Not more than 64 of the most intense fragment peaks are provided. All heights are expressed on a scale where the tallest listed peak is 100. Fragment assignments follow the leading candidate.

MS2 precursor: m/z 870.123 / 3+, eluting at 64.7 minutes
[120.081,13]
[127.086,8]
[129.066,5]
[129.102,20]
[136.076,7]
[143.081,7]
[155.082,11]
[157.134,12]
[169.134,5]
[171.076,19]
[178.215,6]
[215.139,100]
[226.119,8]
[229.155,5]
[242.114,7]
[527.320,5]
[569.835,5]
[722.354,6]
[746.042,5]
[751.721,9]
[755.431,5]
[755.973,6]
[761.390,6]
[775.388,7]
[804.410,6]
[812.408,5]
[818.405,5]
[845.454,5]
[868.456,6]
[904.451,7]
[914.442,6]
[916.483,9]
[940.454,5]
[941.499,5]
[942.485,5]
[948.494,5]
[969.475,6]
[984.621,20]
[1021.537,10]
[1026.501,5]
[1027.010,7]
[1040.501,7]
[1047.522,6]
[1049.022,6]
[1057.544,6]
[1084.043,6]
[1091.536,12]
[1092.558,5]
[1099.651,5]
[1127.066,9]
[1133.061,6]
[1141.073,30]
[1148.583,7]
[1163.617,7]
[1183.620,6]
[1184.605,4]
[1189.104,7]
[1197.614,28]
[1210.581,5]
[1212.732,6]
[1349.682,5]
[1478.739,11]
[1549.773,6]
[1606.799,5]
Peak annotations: 215.139 -> y2, 1021.537 -> b9, 1163.617 -> b11, 1349.682 -> b12, 1478.739 -> b13, 1549.773 -> b14, 775.388 -> b14(2+), 1606.799 -> b15, 1027.010 -> b19(2+), 1091.536 -> b20(2+), 1141.073 -> b21(2+), 1197.614 -> b22(2+), 1189.104 -> b22-NH3(2+), 157.134 -> a2, 129.066 -> internal AG, 143.081 -> internal AA, 120.081 -> imm. F, 136.076 -> imm. Y
Proposed sequence: AINSYTRSKAAWEAGKFGNEVIPV (firm)
Chemical formula: C118H182N32O35 | Share of listed intensity explained: 47% | Backbone bonds with an ion: 10 of 23 | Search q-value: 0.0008 | Protein: Acetyl-CoA acetyltransferase, mitochondrial (ACAT1, P24752) | Position in protein: 215-238 | Species: Homo sapiens | Observed mass: 2607.347 Da | Order taken from the database: A1-K9, K16-N19, P23-V24

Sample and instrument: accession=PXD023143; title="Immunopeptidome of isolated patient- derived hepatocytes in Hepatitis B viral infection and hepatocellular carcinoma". Species sampled: Homo sapiens. Sample details: extract: HLA-I bound peptides (immunoprecipitation). Keep in mind that nobody digested this sample with a protease before measuring it. Peptides were fragmented with HCD and the spectra were recorded on Orbitrap Fusion Lumos.